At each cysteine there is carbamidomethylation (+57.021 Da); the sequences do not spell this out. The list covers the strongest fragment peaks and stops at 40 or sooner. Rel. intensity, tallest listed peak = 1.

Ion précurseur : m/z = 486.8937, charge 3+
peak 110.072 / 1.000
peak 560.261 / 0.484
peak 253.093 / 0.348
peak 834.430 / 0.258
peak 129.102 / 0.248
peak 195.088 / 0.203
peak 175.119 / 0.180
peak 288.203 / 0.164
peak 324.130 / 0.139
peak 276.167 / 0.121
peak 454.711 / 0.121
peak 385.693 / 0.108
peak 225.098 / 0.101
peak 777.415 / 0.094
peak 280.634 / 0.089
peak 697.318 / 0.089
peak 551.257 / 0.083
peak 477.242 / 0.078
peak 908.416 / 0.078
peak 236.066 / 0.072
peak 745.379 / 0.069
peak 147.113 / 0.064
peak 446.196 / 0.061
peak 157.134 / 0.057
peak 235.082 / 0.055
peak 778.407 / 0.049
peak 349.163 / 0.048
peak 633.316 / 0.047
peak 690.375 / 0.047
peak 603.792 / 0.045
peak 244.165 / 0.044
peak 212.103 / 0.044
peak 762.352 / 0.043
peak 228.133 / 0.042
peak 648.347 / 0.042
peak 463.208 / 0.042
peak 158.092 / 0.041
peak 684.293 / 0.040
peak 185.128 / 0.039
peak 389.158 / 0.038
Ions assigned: 175.119 = y1 | 463.208 = y3 | 560.261 = y4 | 280.634 = y4^2 | 697.318 = y5 | 349.163 = y5^2 | 908.416 = y7 | 454.711 = y7^2 | 603.792 = y10^2 | 253.093 = b2 | 324.130 = b3 | 551.257 = b5 | 762.352 = b7 | 158.092 = y1-NH3 | 446.196 = y7-NH3^2 | 235.082 = b2-H2O | 236.066 = b2-NH3 | 225.098 = a2 | 157.134 = internal-AL-CO | 185.128 = internal-AL | 212.103 = internal-NP | 228.133 = internal-LN | 110.072 = imm H
Interpretation: N[+0.9840]HALNPNHPCQR
How sure: almost certain
Other possibilities: none in contention
Modified residues: deamidation on N1
Chemical formula: C59H91N23O19S
Error: +0.7 ppm
Measured neutral mass: 1457.659 Da
Residues whose order the peaks leave open: N1-H2, L4-N5, P6-N7, C10-Q11

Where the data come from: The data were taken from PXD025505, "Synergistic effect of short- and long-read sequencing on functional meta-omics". Sample details: organism: human gut metagenome; material: feces; clinical group: healthy; extract: protein fraction from sequential DNA/RNA/protein extraction, in-gel tryptic digest. Peptides were produced with trypsin as the protease. Instrument used: Q Exactive HF.